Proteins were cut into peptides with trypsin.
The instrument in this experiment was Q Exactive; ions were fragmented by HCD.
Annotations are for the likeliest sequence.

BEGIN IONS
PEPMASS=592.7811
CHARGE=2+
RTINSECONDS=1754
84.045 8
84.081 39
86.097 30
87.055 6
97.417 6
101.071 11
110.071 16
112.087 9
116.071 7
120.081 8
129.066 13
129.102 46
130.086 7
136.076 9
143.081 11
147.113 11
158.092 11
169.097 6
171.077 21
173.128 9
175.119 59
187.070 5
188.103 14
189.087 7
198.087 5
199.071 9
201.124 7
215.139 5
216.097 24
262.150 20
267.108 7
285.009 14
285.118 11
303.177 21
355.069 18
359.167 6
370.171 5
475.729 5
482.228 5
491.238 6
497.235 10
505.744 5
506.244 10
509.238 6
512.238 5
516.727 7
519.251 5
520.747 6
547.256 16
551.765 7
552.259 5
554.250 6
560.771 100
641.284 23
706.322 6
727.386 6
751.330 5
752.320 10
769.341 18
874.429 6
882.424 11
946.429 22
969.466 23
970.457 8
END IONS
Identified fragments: 175.119 y1 | 86.097 Imm-L/I | 216.097 b2 | 641.284 y5 | 969.466 y8 | 262.150 y2 | 769.341 y6 | 188.103 a2 | 285.118 b3-H2O | 882.424 y7 | 101.071 Imm-Q | 158.092 y1-NH3 | 752.320 y6-NH3 | 136.076 Imm-Y | 199.071 b2-NH3 | 112.087 Imm-R-NH3 | 84.045 Imm-E-H2O | 87.055 a1 | 554.250 y4 | 198.087 b2-H2O | 751.330 y6-H2O
Proposed peptides:
1. NTSLQSYESR (99%)
Modified residues: none
Formula: C48H77N15O20
Error: +0.6 ppm